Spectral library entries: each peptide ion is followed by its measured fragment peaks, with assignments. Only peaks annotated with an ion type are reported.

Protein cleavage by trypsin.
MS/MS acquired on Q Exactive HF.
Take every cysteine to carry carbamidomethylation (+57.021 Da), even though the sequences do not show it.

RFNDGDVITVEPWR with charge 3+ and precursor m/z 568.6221
120.081	100	immonium F
175.119	34	y1
441.223	9	y3-17
458.250	31	y3
533.247	10	b4
587.291	23	y4
686.362	21	y5
705.294	74	b6
787.408	57	y6
804.361	44	b7
889.451	5	a8
900.492	8	y7
917.450	8	b8
1000.481	3	b9-18
Assignment confidence: 99%

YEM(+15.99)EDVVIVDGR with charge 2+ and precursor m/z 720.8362
136.076	100	immonium Y
175.119	23	y1
185.165	13	VI-28 internal
213.159	8	VI internal
232.140	61	y2
259.075	11	EM(+15.99)-18 internal
265.118	34	a2
277.085	16	EM(+15.99) internal
293.113	20	b2
330.141	2	y3-17
347.167	19	y3
376.150	5	b3-64
392.111	8	M(+15.99)ED internal
440.148	9	b3
446.235	20	y4
491.179	2	M(+15.99)EDV internal
542.785	5	y10-64(2+)
559.319	36	y5
574.784	2	y10(2+)
575.285	2	y10(2+) iso1
658.387	47	y6
684.217	6	b5
757.455	18	y7
872.481	23	y8
983.506	2	y9-18
1001.526	26	y9
1084.563	14	y10-64
1130.554	2	y10-18
1148.559	9	y10
Assignment confidence: 99%